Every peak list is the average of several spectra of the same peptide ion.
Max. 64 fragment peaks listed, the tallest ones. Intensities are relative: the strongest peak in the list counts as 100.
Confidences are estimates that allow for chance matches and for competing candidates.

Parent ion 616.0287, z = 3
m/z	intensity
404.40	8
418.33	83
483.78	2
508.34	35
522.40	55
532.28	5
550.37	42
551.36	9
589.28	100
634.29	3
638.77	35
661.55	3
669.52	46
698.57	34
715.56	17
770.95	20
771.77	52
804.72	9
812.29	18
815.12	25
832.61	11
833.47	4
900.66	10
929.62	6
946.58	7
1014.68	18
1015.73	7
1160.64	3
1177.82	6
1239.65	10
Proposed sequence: (+304.21)-IAILNANYM(+15.99)AK(+304.21) (confidence 99%)
Modifications: an iTRAQ 8-plex tag on the N-terminus, oxidation on M9 and an iTRAQ 8-plex tag on K11
Elemental formula: C69[13C]14H140N20[15N]2O22S
Theoretical neutral mass: 1845.0644 Da
Cleavages seen: 7 of 10
Residues the ladder does not order: A2-L4, N5-A6
Peak identities:
404.40	8	unknown
418.33	83	b(1)
483.78	2	unknown
508.34	35	unknown
522.40	55	y(2)
532.28	5	unknown
550.37	42	unknown
551.36	9	unknown
589.28	100	b(8)++
634.29	3	unknown
638.77	35	unknown
661.55	3	unknown
669.52	46	y(3)
698.57	34	b(10)++
715.56	17	b(4)
770.95	20	unknown
771.77	52	unknown
804.72	9	unknown
812.29	18	unknown
815.12	25	unknown
832.61	11	y(4)
833.47	4	y(4) isotope
900.66	10	b(6)
929.62	6	y(5)-NH3
946.58	7	y(5)
1014.68	18	b(7)
1015.73	7	b(7) isotope
1160.64	3	b(8)-NH3
1177.82	6	b(8)
1239.65	10	unknown

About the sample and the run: Sample from Arabidopsis thaliana. Fragmentation | CID. Expect fragment mass errors of up to 0.5 m/z.